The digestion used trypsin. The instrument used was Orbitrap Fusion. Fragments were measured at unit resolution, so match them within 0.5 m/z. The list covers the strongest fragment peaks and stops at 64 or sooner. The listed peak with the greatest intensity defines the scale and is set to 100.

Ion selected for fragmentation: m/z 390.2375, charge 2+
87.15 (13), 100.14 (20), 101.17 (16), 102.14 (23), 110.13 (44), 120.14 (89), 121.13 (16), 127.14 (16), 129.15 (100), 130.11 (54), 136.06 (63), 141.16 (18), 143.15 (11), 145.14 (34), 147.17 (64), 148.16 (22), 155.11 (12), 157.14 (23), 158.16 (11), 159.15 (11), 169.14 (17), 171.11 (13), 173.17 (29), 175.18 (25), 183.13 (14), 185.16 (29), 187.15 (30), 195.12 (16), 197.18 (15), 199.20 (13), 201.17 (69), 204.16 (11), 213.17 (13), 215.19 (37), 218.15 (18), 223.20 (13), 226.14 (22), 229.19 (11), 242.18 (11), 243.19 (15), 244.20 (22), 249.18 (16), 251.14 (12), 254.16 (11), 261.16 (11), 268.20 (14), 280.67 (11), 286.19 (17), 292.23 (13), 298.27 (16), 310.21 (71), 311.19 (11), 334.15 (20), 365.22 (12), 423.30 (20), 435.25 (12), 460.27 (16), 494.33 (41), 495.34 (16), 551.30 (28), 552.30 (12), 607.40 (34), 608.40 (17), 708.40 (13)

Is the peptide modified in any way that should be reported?
No.

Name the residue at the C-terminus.
Lysine, symbol K.

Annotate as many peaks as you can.
y1-18	129.15
imm(Y)	136.06
a2	145.14
y1	147.17
b2-18	155.11
b2	173.17
b3-18	268.20
b3	286.19
y2-18	292.23
y2	310.21
y3	423.30
y4	494.33
y4+i	495.34
y5	607.40
y5+i	608.40
y6	708.40

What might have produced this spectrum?
ATLAIYK
Confidence: 99%

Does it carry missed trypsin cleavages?
It has none.

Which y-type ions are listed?
y1, y2, y3, y4, y5 and y6.